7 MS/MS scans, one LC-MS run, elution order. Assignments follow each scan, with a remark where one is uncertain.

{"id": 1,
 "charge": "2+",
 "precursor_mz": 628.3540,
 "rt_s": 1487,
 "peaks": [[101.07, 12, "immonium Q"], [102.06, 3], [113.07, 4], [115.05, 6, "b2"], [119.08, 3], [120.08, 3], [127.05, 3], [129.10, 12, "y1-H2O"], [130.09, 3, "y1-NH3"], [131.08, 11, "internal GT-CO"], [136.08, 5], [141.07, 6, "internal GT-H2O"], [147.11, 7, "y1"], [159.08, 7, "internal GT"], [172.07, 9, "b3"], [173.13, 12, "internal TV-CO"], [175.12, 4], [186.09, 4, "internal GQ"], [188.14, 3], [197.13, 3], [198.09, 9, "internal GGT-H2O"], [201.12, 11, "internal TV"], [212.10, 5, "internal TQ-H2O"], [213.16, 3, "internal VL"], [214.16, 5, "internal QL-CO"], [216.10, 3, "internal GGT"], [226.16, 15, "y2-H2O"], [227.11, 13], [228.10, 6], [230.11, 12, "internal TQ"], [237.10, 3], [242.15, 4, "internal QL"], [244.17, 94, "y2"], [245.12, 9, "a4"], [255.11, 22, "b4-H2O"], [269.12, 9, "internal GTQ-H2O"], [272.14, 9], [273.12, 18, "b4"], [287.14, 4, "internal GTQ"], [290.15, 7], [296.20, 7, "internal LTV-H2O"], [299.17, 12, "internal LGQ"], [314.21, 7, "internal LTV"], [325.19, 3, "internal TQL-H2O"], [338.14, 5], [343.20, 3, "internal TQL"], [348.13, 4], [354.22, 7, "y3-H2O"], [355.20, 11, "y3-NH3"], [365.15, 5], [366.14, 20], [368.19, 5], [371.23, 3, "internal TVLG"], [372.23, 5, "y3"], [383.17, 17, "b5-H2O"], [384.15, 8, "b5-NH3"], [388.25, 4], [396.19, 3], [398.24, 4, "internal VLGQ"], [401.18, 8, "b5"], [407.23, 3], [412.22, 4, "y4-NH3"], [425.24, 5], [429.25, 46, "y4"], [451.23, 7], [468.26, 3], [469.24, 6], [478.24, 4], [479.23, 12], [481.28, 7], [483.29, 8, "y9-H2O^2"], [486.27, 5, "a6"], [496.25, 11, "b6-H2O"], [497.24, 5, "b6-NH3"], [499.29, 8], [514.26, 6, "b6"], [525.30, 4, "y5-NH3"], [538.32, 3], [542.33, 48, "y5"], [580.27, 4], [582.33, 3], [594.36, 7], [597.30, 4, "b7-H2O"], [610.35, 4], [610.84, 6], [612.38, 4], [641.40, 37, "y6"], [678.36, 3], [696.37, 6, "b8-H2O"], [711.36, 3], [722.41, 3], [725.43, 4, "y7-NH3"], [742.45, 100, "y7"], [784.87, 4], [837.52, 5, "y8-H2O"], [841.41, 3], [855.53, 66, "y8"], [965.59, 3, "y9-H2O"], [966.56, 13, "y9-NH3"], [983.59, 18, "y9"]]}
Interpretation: GGGTQLTVLGQPK [near certain, 99%]
Cleavages seen: 11 of 12 | Peptide ends: one end was not made by the enzyme | Order not fixed by the main ion series: none

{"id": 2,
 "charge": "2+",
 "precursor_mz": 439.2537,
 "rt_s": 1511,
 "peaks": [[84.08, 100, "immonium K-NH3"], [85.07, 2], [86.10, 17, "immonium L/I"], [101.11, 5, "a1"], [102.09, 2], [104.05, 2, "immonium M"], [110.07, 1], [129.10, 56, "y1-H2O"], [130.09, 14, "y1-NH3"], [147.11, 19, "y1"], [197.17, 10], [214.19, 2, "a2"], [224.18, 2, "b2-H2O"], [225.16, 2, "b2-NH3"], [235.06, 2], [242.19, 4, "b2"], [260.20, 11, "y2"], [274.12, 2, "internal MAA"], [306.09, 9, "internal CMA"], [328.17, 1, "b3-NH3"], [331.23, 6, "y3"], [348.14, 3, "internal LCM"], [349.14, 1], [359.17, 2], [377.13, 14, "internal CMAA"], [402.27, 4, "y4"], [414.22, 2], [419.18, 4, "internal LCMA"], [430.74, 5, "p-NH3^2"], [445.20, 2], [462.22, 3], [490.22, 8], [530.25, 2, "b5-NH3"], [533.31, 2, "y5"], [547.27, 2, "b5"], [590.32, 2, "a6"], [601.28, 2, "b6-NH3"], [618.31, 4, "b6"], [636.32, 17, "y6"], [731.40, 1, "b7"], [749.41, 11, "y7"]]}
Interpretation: KLCMAALK [near certain, 99%]
Cleavages seen: 7 of 7 | Order not fixed by the main ion series: none

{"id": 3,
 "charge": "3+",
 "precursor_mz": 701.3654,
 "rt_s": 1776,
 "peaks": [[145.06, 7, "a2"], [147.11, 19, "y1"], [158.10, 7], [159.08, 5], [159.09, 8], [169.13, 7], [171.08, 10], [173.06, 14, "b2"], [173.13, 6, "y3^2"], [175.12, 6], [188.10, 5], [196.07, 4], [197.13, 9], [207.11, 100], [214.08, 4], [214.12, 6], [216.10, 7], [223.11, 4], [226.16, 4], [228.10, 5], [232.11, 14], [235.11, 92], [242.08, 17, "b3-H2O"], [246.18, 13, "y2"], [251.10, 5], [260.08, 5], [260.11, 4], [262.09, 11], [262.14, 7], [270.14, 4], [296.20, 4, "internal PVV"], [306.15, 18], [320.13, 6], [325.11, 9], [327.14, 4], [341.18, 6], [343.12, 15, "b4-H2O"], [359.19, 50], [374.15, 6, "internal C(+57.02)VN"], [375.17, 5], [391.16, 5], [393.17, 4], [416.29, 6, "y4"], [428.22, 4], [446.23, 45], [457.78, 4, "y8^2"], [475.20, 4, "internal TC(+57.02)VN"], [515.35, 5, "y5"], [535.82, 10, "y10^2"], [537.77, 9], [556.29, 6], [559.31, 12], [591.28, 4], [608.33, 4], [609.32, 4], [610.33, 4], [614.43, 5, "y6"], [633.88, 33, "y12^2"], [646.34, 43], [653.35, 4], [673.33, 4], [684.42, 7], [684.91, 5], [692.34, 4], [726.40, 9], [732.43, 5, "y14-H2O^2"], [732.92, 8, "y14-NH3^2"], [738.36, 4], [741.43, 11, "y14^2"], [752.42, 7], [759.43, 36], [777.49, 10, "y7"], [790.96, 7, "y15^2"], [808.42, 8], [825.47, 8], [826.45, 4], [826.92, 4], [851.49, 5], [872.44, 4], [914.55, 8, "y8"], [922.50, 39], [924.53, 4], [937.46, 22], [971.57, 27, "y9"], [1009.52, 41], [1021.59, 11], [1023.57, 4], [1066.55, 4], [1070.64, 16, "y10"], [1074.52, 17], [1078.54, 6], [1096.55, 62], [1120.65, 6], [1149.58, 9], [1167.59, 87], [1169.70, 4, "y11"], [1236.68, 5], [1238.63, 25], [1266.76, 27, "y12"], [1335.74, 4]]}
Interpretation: DGSTC(+57.02)VNTPVVGHYVVAVVK selected as M+1 [near certain, 99%]
Cleavages seen: 15 of 19 | Protein match: Inhibitor of carbonic anhydrase isoform X1 (LOC103678998, A0A384DI55) | Protein positions: 433-452 | Order not fixed by the main ion series: D1-G2, S3-C5, N7-T8

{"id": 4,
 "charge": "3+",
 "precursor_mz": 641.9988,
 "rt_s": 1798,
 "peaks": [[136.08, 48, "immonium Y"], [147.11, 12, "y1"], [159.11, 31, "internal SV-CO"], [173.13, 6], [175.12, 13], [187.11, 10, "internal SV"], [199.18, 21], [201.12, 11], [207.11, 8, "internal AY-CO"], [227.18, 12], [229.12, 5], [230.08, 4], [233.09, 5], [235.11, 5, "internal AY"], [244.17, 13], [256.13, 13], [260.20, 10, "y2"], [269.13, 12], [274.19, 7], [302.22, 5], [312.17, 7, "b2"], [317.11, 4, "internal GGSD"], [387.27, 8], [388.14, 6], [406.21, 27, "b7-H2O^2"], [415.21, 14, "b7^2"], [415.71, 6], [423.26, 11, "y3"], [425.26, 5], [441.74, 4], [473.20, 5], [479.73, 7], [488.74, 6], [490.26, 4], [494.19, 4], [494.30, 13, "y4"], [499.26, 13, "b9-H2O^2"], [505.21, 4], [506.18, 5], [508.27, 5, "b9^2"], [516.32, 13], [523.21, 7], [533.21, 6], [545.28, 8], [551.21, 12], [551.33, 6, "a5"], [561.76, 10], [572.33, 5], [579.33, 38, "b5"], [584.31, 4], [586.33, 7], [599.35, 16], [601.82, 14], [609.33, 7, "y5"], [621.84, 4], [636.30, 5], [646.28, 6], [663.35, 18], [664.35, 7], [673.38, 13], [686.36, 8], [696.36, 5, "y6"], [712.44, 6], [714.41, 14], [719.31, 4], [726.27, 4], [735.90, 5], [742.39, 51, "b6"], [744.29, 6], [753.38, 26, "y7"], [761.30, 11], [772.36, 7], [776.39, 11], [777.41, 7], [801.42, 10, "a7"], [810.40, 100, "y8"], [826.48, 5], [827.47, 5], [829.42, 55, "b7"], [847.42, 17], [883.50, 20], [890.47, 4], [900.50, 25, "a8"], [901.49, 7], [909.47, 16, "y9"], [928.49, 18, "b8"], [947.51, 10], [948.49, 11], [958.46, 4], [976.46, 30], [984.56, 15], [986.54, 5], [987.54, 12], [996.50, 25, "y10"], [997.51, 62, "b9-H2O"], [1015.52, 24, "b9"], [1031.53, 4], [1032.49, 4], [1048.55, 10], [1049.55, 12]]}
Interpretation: (+26.02)-ERPGLYSVSVGGSDAYIK [likely, 75%] / something unlisted [long shot, 25%]

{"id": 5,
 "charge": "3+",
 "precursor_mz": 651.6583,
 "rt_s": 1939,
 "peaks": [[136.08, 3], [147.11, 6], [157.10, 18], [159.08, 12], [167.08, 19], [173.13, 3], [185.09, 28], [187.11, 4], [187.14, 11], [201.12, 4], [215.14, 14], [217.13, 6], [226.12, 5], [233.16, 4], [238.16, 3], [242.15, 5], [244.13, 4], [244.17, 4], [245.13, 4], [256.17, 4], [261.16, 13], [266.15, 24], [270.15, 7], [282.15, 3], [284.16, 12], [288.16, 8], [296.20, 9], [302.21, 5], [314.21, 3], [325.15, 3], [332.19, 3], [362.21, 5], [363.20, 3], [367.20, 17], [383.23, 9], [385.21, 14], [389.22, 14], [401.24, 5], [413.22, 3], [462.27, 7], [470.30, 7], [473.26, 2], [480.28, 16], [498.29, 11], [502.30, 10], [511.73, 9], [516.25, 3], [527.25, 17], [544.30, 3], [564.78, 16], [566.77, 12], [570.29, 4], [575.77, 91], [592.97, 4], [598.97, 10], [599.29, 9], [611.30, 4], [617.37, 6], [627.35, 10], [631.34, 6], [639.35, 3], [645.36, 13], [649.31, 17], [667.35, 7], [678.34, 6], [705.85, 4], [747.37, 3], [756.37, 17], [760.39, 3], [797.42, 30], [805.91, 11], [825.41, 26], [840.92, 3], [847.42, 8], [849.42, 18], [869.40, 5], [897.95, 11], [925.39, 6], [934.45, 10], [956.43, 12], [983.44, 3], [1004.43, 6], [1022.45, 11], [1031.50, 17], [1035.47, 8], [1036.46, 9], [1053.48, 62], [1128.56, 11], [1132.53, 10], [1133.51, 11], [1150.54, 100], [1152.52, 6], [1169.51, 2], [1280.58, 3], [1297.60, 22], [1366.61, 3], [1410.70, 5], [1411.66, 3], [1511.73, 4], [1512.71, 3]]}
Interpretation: no confident match

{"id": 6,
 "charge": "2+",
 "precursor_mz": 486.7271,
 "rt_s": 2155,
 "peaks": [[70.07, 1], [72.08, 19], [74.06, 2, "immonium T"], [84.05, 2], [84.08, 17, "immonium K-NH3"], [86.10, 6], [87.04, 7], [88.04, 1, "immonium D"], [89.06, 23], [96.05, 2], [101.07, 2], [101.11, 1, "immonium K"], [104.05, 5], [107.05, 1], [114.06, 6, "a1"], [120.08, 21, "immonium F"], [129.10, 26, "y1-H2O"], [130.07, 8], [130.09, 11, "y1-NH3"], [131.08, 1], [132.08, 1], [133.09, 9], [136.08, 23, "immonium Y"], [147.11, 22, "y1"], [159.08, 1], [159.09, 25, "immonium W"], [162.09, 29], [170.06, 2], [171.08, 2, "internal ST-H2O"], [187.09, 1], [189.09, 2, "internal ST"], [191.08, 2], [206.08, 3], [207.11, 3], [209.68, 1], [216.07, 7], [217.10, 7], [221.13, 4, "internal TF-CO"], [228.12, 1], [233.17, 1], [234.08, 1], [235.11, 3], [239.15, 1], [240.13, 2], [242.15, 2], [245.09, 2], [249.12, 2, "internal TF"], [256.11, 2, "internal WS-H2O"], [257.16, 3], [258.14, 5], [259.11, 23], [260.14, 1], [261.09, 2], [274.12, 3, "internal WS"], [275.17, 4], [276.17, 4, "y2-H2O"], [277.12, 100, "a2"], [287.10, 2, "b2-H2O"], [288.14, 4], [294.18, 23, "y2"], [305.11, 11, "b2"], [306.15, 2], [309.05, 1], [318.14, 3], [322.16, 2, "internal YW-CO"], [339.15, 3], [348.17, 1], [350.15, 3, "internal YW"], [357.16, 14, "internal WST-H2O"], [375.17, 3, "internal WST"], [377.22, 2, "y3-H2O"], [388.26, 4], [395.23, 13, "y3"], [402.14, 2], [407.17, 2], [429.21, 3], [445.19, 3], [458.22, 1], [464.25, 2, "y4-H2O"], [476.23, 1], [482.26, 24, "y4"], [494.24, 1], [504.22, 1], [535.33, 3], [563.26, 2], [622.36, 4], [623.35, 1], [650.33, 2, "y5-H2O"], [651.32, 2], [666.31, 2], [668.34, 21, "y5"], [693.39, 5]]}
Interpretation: (+26.02)-DYWSTFK [very likely, 85%] / something unlisted [long shot, 15%]
Cleavages seen: 5 of 6 | Protein match: Apolipoprotein C-III (APOC3, A0A452S109) | Protein positions: 72-78 | Order not fixed by the main ion series: D1-Y2

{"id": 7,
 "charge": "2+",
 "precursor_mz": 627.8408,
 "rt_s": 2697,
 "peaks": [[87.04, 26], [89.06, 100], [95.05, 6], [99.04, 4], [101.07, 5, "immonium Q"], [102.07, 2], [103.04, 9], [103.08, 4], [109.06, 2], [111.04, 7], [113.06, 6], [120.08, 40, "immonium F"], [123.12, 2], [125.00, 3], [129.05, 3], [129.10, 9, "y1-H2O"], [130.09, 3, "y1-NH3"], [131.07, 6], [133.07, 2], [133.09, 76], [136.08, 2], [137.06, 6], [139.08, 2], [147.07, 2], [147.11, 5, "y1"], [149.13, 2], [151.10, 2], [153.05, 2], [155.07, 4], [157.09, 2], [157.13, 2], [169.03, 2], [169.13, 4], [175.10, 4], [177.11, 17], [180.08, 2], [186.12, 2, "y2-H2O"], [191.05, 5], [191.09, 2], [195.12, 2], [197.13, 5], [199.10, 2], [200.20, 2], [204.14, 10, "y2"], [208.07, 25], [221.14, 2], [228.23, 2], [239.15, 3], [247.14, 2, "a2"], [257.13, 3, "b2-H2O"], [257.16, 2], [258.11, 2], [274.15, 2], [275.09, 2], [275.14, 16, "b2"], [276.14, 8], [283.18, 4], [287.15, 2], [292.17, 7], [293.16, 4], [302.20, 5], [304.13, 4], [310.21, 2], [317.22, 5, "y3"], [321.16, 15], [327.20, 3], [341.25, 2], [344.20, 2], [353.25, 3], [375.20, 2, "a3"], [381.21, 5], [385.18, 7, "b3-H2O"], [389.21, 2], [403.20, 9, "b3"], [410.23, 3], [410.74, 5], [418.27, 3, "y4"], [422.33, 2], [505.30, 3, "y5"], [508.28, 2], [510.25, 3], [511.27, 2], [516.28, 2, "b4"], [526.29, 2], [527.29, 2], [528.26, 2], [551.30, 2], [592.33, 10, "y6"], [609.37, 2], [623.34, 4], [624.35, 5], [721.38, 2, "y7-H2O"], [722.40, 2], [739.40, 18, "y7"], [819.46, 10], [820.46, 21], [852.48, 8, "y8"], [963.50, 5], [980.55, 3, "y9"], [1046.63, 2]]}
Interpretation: (+27.99)-VFQLFSSTLGK [likely, 80%] / something unlisted [long shot, 20%]

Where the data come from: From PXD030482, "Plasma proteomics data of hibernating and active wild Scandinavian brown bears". The sample analysed here came from Ursus arctos arctos. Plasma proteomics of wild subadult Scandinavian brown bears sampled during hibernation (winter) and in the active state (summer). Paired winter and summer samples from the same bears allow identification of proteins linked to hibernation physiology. The sample: material: blood plasma (EDTA); extract: 50K MWCO filter permeate. Digestion protease: trypsin. Spectra were recorded on Q Exactive HF using HCD fragmentation.